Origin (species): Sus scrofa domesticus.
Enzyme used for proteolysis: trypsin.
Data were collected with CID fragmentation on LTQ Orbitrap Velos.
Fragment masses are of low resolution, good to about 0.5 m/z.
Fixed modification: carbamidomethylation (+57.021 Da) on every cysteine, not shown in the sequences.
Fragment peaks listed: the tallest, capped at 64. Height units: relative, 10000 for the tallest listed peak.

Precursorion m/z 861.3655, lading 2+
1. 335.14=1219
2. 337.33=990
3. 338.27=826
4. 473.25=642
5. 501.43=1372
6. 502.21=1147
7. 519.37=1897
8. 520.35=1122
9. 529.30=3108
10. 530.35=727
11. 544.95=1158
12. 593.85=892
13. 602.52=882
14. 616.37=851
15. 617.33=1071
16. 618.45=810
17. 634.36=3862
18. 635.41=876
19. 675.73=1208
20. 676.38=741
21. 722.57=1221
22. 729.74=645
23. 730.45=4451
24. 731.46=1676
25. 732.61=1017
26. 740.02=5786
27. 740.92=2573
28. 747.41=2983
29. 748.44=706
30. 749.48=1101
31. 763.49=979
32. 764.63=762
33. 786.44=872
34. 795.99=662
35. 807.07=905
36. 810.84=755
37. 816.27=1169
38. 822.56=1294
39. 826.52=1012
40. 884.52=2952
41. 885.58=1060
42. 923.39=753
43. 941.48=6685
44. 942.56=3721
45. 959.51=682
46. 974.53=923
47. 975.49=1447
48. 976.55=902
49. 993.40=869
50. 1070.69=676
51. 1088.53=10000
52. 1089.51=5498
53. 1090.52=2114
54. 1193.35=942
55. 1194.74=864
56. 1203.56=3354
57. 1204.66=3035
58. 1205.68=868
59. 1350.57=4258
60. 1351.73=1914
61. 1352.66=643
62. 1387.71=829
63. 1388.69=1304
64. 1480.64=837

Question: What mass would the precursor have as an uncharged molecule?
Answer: That works out to 1720.716 Da: (m/z − 1.00728) × 2.

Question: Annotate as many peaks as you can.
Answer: y2 at 335.14 | y4 at 529.30 | y5 at 747.41 | y6 at 884.52 | y7 at 941.48 | y8 at 1088.53 | y8^2+ at 544.95 | y9 at 1203.56 | y9^2+ at 602.52 | y10 at 1350.57 | y11^2+ at 740.02 | b4 at 519.37 | b5 at 634.36 | b8 at 975.49 | b11 at 1387.71 | y7-H2O at 923.39 | b4-H2O at 501.43 | b5-H2O at 616.37 | b5-NH3 at 617.33 | b6-H2O at 763.49 | y4 13C at 530.35 | b5 13C at 635.41 | y5 13C at 748.44 | y6 13C at 885.58 | y7 13C at 942.56 | b8 13C at 976.55 | y8 13C at 1089.51 | y9 13C at 1204.66 | y10 13C at 1351.73

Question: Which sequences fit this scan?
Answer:
* NEKFDFGHW[Dioxidation]GHCR (90%)

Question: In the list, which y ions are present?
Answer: y2, y4, y5, y6, y7, y8, y9, y10 and y11.